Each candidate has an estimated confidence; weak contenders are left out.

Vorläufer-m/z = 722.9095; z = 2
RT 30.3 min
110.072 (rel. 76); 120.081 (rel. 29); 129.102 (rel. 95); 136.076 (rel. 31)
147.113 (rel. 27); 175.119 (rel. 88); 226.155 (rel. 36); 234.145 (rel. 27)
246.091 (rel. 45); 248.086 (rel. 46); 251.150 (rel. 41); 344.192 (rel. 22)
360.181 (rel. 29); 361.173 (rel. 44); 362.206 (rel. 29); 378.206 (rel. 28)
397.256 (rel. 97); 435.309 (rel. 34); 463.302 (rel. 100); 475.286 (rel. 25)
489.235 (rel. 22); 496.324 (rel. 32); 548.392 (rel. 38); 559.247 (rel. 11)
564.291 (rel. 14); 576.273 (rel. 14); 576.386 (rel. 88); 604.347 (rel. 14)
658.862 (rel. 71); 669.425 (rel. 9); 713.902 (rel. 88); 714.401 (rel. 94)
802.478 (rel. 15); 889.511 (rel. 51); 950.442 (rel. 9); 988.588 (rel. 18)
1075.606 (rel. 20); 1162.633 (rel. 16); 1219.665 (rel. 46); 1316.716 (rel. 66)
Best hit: KPGSSVSVVQVTTR
Reliability: very strong
Intensity explained: 40%; Bonds covered: 9 of 13; Source protein: RE1-silencing transcription factor (Rest, Q8VIG1); Taxon: Mus musculus; Observed mass: 1443.804 Da; Order not fixed by the main ion series: Q10-T13
Annotated peaks:
175.119	y1
604.347	y5
802.478	y7
889.511	y8
988.588	y9
1075.606	y10
1162.633	y11
1219.665	y12
1316.716	y13
658.862	y13²⁺
226.155	b2
713.902	prec-H2O²⁺
714.401	prec-NH3²⁺
361.173	internal SSVS

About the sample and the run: The sample under study is from Mus musculus. Conditions of this sample: material: nuclear extract; extract: GFP-trap immunoprecipitate. Protein cleavage by trypsin. The fragmentation method was HCD, and the measurements were made on Q Exactive HF-X.